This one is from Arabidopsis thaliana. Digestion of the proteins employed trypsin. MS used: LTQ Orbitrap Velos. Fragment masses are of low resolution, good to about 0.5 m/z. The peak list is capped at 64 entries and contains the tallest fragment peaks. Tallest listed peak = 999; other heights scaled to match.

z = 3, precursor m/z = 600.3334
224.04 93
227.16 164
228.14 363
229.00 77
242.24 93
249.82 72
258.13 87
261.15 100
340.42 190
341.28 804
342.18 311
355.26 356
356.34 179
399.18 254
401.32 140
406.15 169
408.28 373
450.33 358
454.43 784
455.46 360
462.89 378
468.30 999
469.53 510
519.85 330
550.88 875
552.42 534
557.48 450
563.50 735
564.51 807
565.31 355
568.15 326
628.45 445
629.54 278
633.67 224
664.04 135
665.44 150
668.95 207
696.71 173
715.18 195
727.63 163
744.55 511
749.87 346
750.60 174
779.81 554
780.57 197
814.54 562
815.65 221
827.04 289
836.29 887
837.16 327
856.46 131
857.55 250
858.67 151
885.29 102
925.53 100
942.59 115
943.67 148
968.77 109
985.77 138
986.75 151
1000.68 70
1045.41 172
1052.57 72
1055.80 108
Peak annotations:
m/z 836.29: y13 2+
m/z 814.54: y6
m/z 779.81: y12 2+
m/z 744.55: b6
m/z 628.45: y5
m/z 827.04: b13 2+ or y13-H2O 2+
m/z 857.55: b7
m/z 815.65: y6 M+1
m/z 715.18: y11 2+
m/z 727.63: b6-NH3
m/z 858.67: b7 M+1
m/z 985.77: b8
m/z 942.59: y7
m/z 1055.80: y8
m/z 242.24: b2
Likeliest peptide: KLELLFLQWSEHQK, very strong
Calculated mass: 1797.9778 Da
Error: +0.3 ppm
Share of listed intensity explained: 24%
Bond coverage: 7 of 13
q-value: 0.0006
Measured neutral mass: 1797.978 Da